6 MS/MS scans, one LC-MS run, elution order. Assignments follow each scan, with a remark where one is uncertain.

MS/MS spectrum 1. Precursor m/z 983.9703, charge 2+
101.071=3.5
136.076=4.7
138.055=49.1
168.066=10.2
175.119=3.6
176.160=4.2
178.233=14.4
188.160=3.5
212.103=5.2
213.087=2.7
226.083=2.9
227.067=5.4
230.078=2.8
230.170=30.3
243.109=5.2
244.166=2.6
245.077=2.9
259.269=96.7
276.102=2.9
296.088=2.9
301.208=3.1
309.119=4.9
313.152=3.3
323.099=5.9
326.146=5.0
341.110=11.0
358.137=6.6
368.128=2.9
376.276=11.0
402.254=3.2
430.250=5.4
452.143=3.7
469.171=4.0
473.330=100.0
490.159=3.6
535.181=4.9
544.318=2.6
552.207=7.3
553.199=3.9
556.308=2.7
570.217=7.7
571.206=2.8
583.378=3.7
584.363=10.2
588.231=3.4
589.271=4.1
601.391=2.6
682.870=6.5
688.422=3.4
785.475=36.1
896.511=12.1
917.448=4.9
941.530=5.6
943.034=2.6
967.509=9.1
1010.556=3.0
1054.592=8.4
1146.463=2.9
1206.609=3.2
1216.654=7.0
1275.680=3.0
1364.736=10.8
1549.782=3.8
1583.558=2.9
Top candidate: EDNQTVYGM(ox)QPSQPK(tmt)
Match confidence: 0.98
Matched intensity: 45%
Measured neutral mass: 1965.926 Da
Explained peaks: 473.330 = y2, 785.475 = y5, 230.170 = intact tag, 896.511 = y6-NH3, 376.276 = y1, 341.110 = b3-H2O, 584.363 = y3-NH3, 570.217 = b5-H2O, 1216.654 = y9-CH4SO, 358.137 = DNQ internal, 227.067 = b2-H2O, 136.076 = imm. Y, 469.171 = b4-H2O, 583.378 = y3-H2O, 101.071 = imm. Q, 688.422 = y4, 588.231 = b5, 313.152 = QPS internal, 368.128 = YGM(ox) internal, 245.077 = b2, 571.206 = b5-NH3, 601.391 = y3

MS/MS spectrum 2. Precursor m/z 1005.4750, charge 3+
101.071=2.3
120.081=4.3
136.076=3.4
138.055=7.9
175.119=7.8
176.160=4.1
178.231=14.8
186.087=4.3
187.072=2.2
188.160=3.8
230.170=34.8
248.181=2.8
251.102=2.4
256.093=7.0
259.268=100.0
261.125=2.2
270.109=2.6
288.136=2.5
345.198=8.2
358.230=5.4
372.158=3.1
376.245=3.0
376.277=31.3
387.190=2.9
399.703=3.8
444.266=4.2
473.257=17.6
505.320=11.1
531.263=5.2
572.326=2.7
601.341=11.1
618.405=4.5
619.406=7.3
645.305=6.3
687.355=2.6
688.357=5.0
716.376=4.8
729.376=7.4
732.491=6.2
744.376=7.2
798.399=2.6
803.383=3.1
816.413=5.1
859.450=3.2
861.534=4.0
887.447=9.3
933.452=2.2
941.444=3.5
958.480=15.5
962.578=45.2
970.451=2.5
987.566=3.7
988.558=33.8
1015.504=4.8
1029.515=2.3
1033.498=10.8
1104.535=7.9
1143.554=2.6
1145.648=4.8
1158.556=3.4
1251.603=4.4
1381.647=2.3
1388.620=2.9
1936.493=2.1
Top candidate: (tmt)-QN(deam)QQSAAGQGQFGTEFASETDAQQVR via the M+1 peak
Match confidence: 0.90
Matched intensity: 30%
Measured neutral mass: 3013.403 Da (M+1 peak)
Explained peaks: 230.170 = intact tag, 473.257 = b2, 958.480 = b7, 601.341 = y5, 1033.498 = y9, 887.447 = b6, 1104.535 = y10, 175.119 = y1, 729.376 = b4, 358.230 = b1, 816.413 = b5, 716.376 = y6, 1015.504 = b8, 1251.603 = y11, 120.081 = imm. F, 941.444 = b7-NH3, 859.450 = a6, 1143.554 = b9, 798.399 = b5-H2O, 101.071 = imm. Q

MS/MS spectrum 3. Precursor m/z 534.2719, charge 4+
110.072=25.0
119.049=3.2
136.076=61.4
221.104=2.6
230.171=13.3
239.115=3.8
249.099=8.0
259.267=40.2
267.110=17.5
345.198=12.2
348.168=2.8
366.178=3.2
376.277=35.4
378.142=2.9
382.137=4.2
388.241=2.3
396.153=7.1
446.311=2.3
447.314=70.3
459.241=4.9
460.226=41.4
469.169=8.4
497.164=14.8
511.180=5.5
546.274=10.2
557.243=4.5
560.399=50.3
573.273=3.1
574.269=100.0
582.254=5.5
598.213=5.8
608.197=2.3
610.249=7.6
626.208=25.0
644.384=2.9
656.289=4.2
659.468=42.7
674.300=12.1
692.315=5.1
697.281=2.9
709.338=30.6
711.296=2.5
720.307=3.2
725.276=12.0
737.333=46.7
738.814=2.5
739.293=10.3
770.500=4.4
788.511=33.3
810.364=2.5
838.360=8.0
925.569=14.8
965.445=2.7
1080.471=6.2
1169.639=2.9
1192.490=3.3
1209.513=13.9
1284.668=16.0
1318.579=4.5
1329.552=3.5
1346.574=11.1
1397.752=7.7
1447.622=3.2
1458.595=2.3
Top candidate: (tmt)-DN(deam)NYLDDEHEVIAK(tmt)
Match confidence: 0.75
Competing matches: (tmt)-DNN(deam)YLDDEHEVIAK(tmt), probability 0.25
Same sequence; the site is what is uncertain.
Measured neutral mass: 2133.058 Da
Explained peaks under the best match: 574.269 = b3, 447.314 = y2, 136.076 = imm. Y, 560.399 = y3, 737.333 = b4, 659.468 = y4, 460.226 = b2, 376.277 = y1, 788.511 = y5, 709.338 = a4, 110.072 = imm. H, 267.110 = EH internal, 1284.668 = y9, 925.569 = y6, 497.164 = DDEH internal, 1209.513 = b8, 230.171 = intact tag, 345.198 = b1, 1346.574 = b9, 546.274 = a3, 249.099 = EH-H2O internal, 1397.752 = y10, 396.153 = EHE internal, 1080.471 = b7, 511.180 = DEHE internal, 557.243 = b3-NH3, 1318.579 = a9, 770.500 = y5-H2O, 382.137 = DEH internal, 239.115 = EH-CO internal, 1329.552 = b9-NH3, 1192.490 = b8-NH3, 720.307 = b4-NH3, 366.178 = HEV internal, 1169.639 = y8, 378.142 = EHE-H2O internal, 348.168 = HEV-H2O internal, 965.445 = b6, 1458.595 = b10-NH3

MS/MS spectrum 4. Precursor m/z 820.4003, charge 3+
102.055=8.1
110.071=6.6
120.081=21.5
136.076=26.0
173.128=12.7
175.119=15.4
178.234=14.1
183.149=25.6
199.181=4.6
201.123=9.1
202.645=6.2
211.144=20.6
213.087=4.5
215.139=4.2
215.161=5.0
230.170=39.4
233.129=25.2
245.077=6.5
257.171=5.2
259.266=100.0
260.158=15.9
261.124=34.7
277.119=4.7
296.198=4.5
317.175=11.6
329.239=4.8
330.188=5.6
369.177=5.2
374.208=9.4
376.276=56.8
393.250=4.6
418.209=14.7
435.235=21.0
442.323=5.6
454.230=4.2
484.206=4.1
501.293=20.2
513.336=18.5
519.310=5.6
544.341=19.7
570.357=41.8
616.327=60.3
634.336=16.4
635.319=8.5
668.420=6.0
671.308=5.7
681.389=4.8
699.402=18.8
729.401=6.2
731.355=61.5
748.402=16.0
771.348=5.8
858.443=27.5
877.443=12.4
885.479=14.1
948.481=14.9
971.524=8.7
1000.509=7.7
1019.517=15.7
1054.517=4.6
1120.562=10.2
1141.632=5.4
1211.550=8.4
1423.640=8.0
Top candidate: YPIISIEDGLDENDWEGHK(tmt)
Match confidence: 0.90
Matched intensity: 31%
Measured neutral mass: 2458.179 Da
Explained peaks: 376.276 = y1, 570.357 = y3, 230.170 = intact tag, 261.124 = b2, 136.076 = imm. Y, 233.129 = a2, 699.402 = y4, 513.336 = y2, 885.479 = y5, 374.208 = b3, 102.055 = imm. E, 1000.509 = y6, 110.071 = imm. H, 257.171 = y2++, 681.389 = y4-H2O

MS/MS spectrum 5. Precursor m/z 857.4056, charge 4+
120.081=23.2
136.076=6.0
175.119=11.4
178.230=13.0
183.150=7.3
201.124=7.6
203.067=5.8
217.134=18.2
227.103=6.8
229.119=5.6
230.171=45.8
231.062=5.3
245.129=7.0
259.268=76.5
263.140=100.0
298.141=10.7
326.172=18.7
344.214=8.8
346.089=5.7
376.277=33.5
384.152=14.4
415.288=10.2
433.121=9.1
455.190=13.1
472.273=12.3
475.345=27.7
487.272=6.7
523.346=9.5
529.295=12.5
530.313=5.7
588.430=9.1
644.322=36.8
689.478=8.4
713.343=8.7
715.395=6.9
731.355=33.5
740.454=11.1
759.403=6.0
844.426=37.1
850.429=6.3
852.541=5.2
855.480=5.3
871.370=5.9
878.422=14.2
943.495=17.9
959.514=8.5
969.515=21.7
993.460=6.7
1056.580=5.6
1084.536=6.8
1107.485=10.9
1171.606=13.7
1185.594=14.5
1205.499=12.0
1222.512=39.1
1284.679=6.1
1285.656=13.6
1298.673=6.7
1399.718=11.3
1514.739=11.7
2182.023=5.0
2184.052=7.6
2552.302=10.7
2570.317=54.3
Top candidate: (tmt)-NQGN(deam)SFNDDPFANDGK(tmt)PIDISDDDLPF
Match confidence: 0.90
Matched intensity: 40%
Measured neutral mass: 3425.593 Da
Explained peaks: 263.140 = y2, 230.171 = intact tag, 1222.512 = b9, 644.322 = b4, 731.355 = b5, 120.081 = imm. F, 326.172 = PID internal, 878.422 = b6, 529.295 = b3, 472.273 = b2, 1205.499 = b9-NH3, 1107.485 = b8, 433.121 = SDDD internal, 344.214 = b1, 713.343 = b5-H2O, 245.129 = y2-H2O, 850.429 = a6, 530.313 = DGK(tmt) internal, 346.089 = DDD internal

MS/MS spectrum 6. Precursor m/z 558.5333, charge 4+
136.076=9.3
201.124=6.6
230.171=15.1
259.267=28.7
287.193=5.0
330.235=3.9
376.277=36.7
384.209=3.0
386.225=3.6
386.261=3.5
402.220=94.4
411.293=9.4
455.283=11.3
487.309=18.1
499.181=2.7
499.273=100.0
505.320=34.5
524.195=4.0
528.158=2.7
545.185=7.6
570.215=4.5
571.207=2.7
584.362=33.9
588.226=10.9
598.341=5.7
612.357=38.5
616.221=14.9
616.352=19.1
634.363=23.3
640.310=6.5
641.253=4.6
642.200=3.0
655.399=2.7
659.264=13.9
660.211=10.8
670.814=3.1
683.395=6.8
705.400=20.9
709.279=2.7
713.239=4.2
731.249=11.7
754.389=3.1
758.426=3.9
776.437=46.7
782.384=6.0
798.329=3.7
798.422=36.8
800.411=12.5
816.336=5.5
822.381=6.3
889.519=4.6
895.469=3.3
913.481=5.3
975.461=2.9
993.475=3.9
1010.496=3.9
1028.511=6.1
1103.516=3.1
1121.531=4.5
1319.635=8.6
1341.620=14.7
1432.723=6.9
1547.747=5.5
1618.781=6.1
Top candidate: (tmt)-GDPIADLYEDIAAEEK(tmt) with an aluminium ion in place of three protons (+23.958 Da); the site is not settled
Match confidence: 0.90
Measured neutral mass: 2230.104 Da
Explained peaks: 499.273 = b3, 402.220 = b2, 776.437 = y5, 612.357 = b4, 798.422 = b6, 376.277 = y1, 505.320 = y2, 584.362 = a4, 634.363 = y3, 705.400 = y4, 616.352 = y3-H2O, 487.309 = y2-H2O, 230.171 = intact tag, 136.076 = imm. Y, 545.185 = LYED(al) internal, 683.395 = b5, 1028.511 = y7, 287.193 = b1, 889.519 = y6, 1010.496 = y7-H2O, 758.426 = y5-H2O, 384.209 = b2-H2O, 655.399 = a5

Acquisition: The analysed material came from Bacillus subtilis PY79. Sample conditions: strain: PY79; material: mature spores; extract: high pH reversed-phase peptide fraction; fraction: 1. Proteins were digested with trypsin. Instrument for these spectra: Orbitrap Fusion.